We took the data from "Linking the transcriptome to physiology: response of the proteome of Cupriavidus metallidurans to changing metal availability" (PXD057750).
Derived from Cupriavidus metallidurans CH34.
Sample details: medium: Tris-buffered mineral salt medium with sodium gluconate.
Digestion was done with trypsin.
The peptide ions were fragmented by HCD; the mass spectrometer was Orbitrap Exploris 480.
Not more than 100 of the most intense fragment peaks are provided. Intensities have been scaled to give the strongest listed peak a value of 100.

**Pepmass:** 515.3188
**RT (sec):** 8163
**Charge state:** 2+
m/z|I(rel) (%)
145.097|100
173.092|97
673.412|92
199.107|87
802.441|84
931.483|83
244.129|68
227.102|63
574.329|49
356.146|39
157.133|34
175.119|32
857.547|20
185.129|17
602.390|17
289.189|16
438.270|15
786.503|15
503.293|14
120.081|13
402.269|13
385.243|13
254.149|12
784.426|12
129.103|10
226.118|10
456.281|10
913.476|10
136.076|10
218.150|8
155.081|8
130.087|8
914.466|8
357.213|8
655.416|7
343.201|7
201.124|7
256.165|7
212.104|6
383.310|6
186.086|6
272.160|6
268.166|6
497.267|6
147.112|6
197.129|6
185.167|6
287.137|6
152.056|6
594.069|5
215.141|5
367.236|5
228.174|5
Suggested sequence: TAAIATVLAAK - 0.99
Modifications: none
Formula: C46H84N12O14
Backbone bonds with an ion: 8 of 10
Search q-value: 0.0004
Protein match: Elongation factor Tu (tuf1, Q1LI13)
Location: 29-39
Organism: Cupriavidus metallidurans
Neutral mass: 1028.623 Da
Specificity: one end was not made by the enzyme
Residues the ladder does not order: T1-A2, T6-V7
Peak labels:
145.10 a2
173.09 b2
673.41 y7
244.13 b3
157.13 internal AI-CO
857.55 y9
185.13 internal AI
602.39 y6
289.19 y3
786.50 y8
402.27 y4
385.24 y4-NH3
129.10 y1-H2O
226.12 b3-H2O
456.28 y10-NH3 2+
218.15 y2
155.08 b2-H2O
130.09 y1-NH3
357.21 b4
655.42 y7-H2O
201.12 y2-NH3
256.17 internal AAI
272.16 y3-NH3
147.11 y1